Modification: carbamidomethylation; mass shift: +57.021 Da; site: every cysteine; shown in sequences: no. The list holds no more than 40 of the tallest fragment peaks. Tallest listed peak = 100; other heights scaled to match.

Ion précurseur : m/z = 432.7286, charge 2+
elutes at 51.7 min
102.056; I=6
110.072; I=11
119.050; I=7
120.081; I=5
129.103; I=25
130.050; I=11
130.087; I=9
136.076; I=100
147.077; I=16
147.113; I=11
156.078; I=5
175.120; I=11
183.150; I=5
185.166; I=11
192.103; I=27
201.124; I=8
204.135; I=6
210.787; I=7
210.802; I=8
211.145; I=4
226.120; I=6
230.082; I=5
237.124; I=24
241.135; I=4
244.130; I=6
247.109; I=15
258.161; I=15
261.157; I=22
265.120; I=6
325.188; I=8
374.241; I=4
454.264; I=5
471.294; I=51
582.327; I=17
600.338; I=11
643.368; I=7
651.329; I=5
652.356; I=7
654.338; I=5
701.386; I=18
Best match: YTEPLNK (prob. 99%)
Theoretical neutral mass: 863.4389 Da; Share of listed intensity explained: 65%; Protein: Malic enzyme (Men-b, E1JIZ4); Protein's organism: Drosophila melanogaster
What each peak is:
102.056; I=6 = imm(E)
110.072; I=11 = unassigned
119.050; I=7 = unassigned
120.081; I=5 = unassigned
129.103; I=25 = y1-H2O
130.050; I=11 = unassigned
130.087; I=9 = y1-NH3
136.076; I=100 = imm(Y)
147.077; I=16 = unassigned
147.113; I=11 = y1
156.078; I=5 = unassigned
175.120; I=11 = unassigned
183.150; I=5 = int. PL-CO
185.166; I=11 = unassigned
192.103; I=27 = unassigned
201.124; I=8 = unassigned
204.135; I=6 = unassigned
210.787; I=7 = unassigned
210.802; I=8 = unassigned
211.145; I=4 = int. PL
226.120; I=6 = unassigned
230.082; I=5 = unassigned
237.124; I=24 = a2
241.135; I=4 = unassigned
244.130; I=6 = y2-NH3
247.109; I=15 = b2-H2O
258.161; I=15 = unassigned
261.157; I=22 = y2
265.120; I=6 = b2
325.188; I=8 = int. PLN
374.241; I=4 = y3
454.264; I=5 = y4-NH3
471.294; I=51 = y4
582.327; I=17 = y5-H2O
600.338; I=11 = y5
643.368; I=7 = unassigned
651.329; I=5 = unassigned
652.356; I=7 = unassigned
654.338; I=5 = unassigned
701.386; I=18 = y6

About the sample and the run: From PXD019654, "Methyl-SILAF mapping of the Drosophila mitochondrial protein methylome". Derived from Drosophila melanogaster. Protease for the digest: trypsin. Tandem mass spectra were obtained by HCD.